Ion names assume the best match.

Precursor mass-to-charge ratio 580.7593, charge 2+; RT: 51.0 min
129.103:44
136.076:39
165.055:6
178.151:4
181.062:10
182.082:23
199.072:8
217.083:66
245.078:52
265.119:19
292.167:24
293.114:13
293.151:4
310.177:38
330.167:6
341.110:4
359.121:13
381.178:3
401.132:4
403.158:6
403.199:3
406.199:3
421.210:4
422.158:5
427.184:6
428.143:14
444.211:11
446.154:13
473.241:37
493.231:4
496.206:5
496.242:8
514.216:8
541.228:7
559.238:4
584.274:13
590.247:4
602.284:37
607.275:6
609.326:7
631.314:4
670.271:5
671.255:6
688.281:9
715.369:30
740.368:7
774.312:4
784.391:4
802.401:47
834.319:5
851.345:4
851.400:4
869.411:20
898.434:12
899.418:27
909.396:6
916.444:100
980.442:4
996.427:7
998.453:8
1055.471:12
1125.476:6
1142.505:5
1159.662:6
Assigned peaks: [(182.082, "y1+"), (310.177, "y2+"), (473.241, "y3+"), (602.284, "y4+"), (715.369, "y5+"), (802.401, "y6+"), (916.444, "y7+"), (245.078, "b2+"), (359.121, "b3+"), (446.154, "b4+"), (559.238, "b5+"), (688.281, "b6+"), (851.345, "b7+"), (292.167, "y2-H2O+"), (293.151, "y2-NH3+"), (584.274, "y4-H2O+"), (784.391, "y6-H2O+"), (898.434, "y7-H2O+"), (899.418, "y7-NH3+"), (341.110, "b3-H2O+"), (428.143, "b4-H2O+"), (541.228, "b5-H2O+"), (670.271, "b6-H2O+"), (671.255, "b6-NH3+"), (834.319, "b7-NH3+"), (217.083, "a2+"), (265.119, "EY-CO internal"), (293.114, "EY internal"), (330.167, "SLE internal"), (403.199, "EYK-H2O internal"), (406.199, "LEY internal"), (421.210, "EYK internal"), (444.211, "ENSL internal"), (493.231, "SLEY internal"), (136.076, "immonium Y")]
Rank 1: DENSLEYKY [almost certain]
Mods: none
Molecular formula: C51H73N11O20
Calculated mass: 1159.5033 Da
Source protein: SURP and G-patch domain-containing protein 2 (SUGP2, Q8IX01)
Position in protein: 621-629
Stretches of unproven order: D1-E2

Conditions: Organism(s): Homo sapiens. Sample conditions: strain: HCT116; material: colon cancer cells. A protease was not used on the sample before the peptides were measured. Instrument used: Orbitrap Fusion Lumos.